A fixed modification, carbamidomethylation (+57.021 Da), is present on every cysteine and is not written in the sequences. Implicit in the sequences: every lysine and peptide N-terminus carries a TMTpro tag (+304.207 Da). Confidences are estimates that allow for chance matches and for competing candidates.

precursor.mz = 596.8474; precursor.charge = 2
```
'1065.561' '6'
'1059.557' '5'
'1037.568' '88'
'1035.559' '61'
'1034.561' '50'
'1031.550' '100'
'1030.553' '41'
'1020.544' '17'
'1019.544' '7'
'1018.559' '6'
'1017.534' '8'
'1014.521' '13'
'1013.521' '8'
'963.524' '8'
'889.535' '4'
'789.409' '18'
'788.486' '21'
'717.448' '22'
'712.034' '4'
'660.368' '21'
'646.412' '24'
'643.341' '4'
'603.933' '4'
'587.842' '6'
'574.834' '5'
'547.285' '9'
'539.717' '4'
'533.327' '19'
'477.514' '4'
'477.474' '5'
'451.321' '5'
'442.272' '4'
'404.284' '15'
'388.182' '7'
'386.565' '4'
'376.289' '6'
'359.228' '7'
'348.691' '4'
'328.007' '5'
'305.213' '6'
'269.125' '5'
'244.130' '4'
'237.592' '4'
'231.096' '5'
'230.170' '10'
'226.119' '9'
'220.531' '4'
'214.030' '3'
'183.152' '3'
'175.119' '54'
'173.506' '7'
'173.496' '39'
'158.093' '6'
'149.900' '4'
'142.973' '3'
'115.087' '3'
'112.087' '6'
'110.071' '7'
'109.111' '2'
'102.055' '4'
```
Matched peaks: 175.119 is y_1, 547.285 is y_5, 660.368 is y_6, 789.409 is y_7, 404.284 is b_1, 533.327 is b_2, 646.412 is b_3, 717.448 is b_4, 788.486 is b_5, 889.535 is b_6, 158.093 is y_1-NH3, 388.182 is y_3-NH3, 643.341 is y_6-NH3, 376.289 is a_1, 587.842 is precursor-H2O^2, 226.119 is internal AAT-H2O, 244.130 is internal AAT, 102.055 is imm E, 112.087 is imm R-NH3, 305.213 is tag ion
Candidate sequences:
1) VEIAATER [99%]
Mods: only the fixed ones; Formula: C45[13C]7H90N12[15N]2O17; Theoretical neutral mass: 1191.6784 Da; Cleavages seen: 7 of 7; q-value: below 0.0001; Residues the ladder does not order: none

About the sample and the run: Derived from Mus musculus. The proteins underwent trypsin digestion. Instrument: Orbitrap Fusion; fragmentation: HCD.